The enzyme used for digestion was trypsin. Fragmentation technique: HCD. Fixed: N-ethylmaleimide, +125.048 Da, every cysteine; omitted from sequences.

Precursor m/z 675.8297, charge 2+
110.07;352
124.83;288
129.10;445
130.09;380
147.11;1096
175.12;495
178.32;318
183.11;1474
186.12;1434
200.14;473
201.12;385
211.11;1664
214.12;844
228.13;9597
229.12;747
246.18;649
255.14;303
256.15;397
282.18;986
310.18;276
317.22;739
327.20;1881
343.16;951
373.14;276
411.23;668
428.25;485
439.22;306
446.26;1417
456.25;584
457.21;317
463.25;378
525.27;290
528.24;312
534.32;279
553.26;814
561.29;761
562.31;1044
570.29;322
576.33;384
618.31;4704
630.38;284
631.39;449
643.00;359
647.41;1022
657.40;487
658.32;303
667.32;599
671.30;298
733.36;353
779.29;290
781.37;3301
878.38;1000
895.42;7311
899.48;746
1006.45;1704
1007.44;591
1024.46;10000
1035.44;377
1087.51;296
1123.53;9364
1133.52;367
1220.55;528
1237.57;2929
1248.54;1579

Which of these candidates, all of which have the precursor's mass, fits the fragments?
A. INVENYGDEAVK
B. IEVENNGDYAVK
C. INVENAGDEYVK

Answer: A (INVENYGDEAVK).

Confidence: 0.99
Assigned peaks:
147.11  y1
246.18  y2
317.22  y3
446.26  y4
561.29  y5
618.31  y6
781.37  y7
895.42  y8
1024.46  y9
1123.53  y10
1237.57  y11
228.13  b2
327.20  b3
456.25  b4
570.29  b5
733.36  b6
129.10  y1-H2O
130.09  y1-NH3
428.25  y4-H2O
1006.45  y9-H2O
1007.44  y9-NH3
1220.55  y11-NH3
211.11  b2-NH3
310.18  b3-NH3
439.22  b4-NH3
553.26  b5-NH3
200.14  a2
667.32  parent-NH3(2+)
186.12  internal NV-CO
201.12  internal VE-CO
214.12  internal NV
229.12  internal VE
343.16  internal NVE
373.14  internal GDEA